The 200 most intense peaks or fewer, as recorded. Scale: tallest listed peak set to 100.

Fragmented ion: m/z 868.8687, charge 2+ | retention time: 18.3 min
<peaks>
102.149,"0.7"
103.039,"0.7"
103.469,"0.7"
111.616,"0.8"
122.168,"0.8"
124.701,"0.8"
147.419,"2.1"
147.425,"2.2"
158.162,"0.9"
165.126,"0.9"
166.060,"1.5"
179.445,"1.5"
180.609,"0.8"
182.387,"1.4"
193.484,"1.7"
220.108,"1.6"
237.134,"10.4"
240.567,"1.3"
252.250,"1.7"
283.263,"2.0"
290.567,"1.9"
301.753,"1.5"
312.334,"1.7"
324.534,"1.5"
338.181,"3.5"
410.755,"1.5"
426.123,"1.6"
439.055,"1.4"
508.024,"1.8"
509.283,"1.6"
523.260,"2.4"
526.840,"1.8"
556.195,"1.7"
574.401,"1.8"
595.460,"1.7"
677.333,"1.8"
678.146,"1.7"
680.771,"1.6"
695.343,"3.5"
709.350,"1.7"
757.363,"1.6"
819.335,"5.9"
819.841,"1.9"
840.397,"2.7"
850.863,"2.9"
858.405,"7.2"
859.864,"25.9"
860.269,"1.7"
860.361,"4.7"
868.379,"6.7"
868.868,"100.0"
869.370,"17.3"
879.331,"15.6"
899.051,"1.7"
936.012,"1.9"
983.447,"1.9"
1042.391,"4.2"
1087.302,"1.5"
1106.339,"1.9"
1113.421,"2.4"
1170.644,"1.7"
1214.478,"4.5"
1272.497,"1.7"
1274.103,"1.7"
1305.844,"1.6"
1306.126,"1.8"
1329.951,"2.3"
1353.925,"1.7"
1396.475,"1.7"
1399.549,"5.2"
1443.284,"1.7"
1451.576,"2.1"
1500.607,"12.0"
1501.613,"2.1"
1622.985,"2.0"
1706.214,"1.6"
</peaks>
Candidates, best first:
  VHTGQTAYPC[Carbamidomethyl]EEC[Carbamidomethyl]GK, 0.99
Theoretical neutral mass: 1735.7294 Da
Precursor error: -3.8 ppm
Matched intensity: 71%
Bonds covered: 7 of 14
Measured neutral mass: 1735.723 Da
Order not fixed by the main ion series: G4-Q5, P9-K15
Peak identities:
  237.134 b2
  338.181 b3
  523.260 b5
  677.333 b7-H2O
  695.343 b7
  819.335 y14^2
  819.841 y14^2 isotope
  840.397 b8-H2O
  858.405 b8
  859.864 p-H2O^2
  860.361 p-H2O^2 isotope
  868.868 p^2
  869.370 p^2 isotope
  879.331 y7
  1042.391 y8
  1113.421 y9
  1214.478 y10
  1399.549 y12
  1500.607 y13
  1501.613 y13 isotope

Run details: Sample conditions: run type: standard. Method used for fragmentation: HCD. No biological sample was used; the peptides were synthesised.